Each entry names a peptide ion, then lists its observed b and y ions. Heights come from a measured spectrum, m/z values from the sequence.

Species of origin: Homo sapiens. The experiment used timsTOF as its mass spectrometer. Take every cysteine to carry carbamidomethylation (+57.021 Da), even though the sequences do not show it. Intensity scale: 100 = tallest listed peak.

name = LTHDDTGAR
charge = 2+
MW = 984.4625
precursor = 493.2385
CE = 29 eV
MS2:
352.20 (21%) <b3>
404.23 (56%) <y4>
519.25 (65%) <y5>
582.25 (56%) <b5>
634.28 (100%) <y6>
683.30 (67%) <b6>
740.32 (9%) <b7>
771.34 (49%) <y7>
872.39 (52%) <y8>

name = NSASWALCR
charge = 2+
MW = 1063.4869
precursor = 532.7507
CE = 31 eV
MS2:
273.12 (23%) <b3>
335.15 (26%) <y2>
448.23 (50%) <y3>
519.27 (100%) <y4>
617.27 (44%) <b6>
705.35 (59%) <y5>
792.38 (89%) <y6>
863.42 (42%) <y7>
950.45 (26%) <y8>

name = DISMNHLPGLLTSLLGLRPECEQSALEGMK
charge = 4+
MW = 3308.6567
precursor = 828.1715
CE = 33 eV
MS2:
464.22 (64%) <y4>
539.77 (58%) <b10²⁺>
596.31 (67%) <b11²⁺>
646.84 (60%) <b12²⁺>
648.34 (14%) <y6>
767.85 (70%) <y13²⁺>
811.38 (27%) <b7>
852.91 (100%) <y15²⁺>
863.43 (16%) <y8>
888.49 (66%) <b17²⁺>
909.45 (54%) <y16²⁺>
965.45 (35%) <b9>
1009.51 (31%) <y18²⁺>
1060.03 (30%) <y19²⁺>
1078.54 (28%) <b10>
1116.57 (54%) <y20²⁺>
1191.62 (84%) <b11>

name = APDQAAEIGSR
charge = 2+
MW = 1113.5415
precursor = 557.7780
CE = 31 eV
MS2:
412.18 (67%) <b4>
432.26 (61%) <y4>
483.22 (80%) <b5>
554.26 (44%) <b6>
561.30 (33%) <y5>
632.34 (100%) <y6>
683.30 (36%) <b7>
703.37 (84%) <y7>
831.43 (68%) <y8>
946.46 (20%) <y9>
1043.51 (22%) <y10>

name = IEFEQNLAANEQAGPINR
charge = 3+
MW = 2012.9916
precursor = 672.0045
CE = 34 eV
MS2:
499.30 (95%) <y4>
519.24 (84%) <b4>
556.32 (60%) <y5>
627.36 (74%) <y6>
647.30 (91%) <b5>
761.35 (100%) <b6>
874.43 (73%) <b7>
884.46 (57%) <y8>

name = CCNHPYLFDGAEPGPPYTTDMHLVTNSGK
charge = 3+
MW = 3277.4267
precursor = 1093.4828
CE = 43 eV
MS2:
435.11 (100%) <b3>
506.26 (84%) <y5>
907.94 (74%) <y17²⁺>
988.41 (21%) <b17²⁺>
1089.46 (53%) <b19²⁺>
1387.10 (60%) <b24²⁺>
1464.57 (18%) <b12>

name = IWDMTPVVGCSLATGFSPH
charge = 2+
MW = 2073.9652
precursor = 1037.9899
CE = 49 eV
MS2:
253.13 (100%) <y2>
340.16 (45%) <y3>
415.20 (96%) <b3>
544.25 (29%) <y5>
546.24 (48%) <b4>
645.30 (60%) <y6>
647.29 (57%) <b5>
716.34 (24%) <y7>
744.34 (66%) <b6>
829.42 (94%) <y8>
843.41 (38%) <b7>
916.45 (34%) <y9>
1076.48 (59%) <y10>
1133.50 (26%) <y11>
1232.57 (53%) <y12>
1428.69 (45%) <y14>

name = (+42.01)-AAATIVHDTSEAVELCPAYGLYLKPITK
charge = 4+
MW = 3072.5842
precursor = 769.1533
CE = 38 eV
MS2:
248.16 (79%) <y2>
458.30 (64%) <y4>
586.39 (10%) <y5>
605.29 (88%) <b12²⁺>
682.40 (69%) <y12²⁺>
699.48 (36%) <y6>
762.42 (82%) <y13²⁺>
818.96 (40%) <y14²⁺>
821.42 (100%) <b8>
862.54 (21%) <y7>
883.48 (67%) <y15²⁺>
922.46 (21%) <b9>
968.53 (90%) <y17²⁺>
1009.49 (65%) <b10>
1032.65 (56%) <y9>
1138.54 (10%) <b11>
1195.71 (19%) <y10>
1209.57 (63%) <b12>
1308.65 (87%) <b24²⁺>
1363.80 (47%) <y12>

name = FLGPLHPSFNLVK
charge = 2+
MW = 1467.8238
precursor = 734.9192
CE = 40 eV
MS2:
415.23 (35%) <b4>
473.31 (86%) <y4>
528.32 (45%) <b5>
620.38 (65%) <y5>
665.38 (81%) <b6>
707.41 (65%) <y6>
804.46 (96%) <y7>
1054.60 (36%) <y9>
1110.57 (100%) <b10>
1322.73 (32%) <b12>

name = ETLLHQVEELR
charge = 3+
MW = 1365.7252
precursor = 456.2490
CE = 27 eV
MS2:
417.25 (25%) <y3>
455.74 (100%) <y7²⁺>
512.28 (38%) <y8²⁺>
546.29 (25%) <y4>
645.36 (14%) <y5>
722.38 (19%) <b6>
773.42 (16%) <y6>

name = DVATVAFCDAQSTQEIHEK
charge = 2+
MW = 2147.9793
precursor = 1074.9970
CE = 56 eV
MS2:
215.10 (76%) <b2>
286.14 (41%) <b3>
387.19 (80%) <b4>
413.21 (51%) <y3>
486.26 (50%) <b5>
526.30 (34%) <y4>
557.29 (53%) <b6>
655.34 (41%) <y5>
704.36 (32%) <b7>
783.40 (41%) <y6>
884.45 (31%) <y7>
971.48 (54%) <y8>
979.42 (17%) <b9>
1050.46 (26%) <b10>
1099.54 (49%) <y9>
1170.57 (100%) <y10>
1285.60 (31%) <y11>
1445.63 (7%) <y12>
1592.70 (7%) <y13>

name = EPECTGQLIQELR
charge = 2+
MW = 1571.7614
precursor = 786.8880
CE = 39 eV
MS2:
356.15 (100%) <b3>
417.25 (70%) <y3>
545.30 (62%) <y4>
617.22 (72%) <b5>
658.39 (17%) <y5>
771.47 (64%) <y6>
802.30 (47%) <b7>
899.53 (38%) <y7>
956.55 (75%) <y8>
1057.60 (63%) <y9>
1217.63 (43%) <y10>
1346.67 (25%) <y11>
1398.66 (50%) <b12>

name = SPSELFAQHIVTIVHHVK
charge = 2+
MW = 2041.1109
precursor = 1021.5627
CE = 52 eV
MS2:
383.24 (50%) <y3>
401.17 (40%) <b4>
514.25 (57%) <b5>
520.30 (100%) <y4>
619.37 (7%) <y5>
661.32 (65%) <b6>
732.36 (71%) <b7>
732.45 (24%) <y6>
833.50 (57%) <y7>
860.41 (30%) <b8>
932.57 (40%) <y8>
997.47 (25%) <b9>
1045.65 (39%) <y9>
1110.56 (33%) <b10>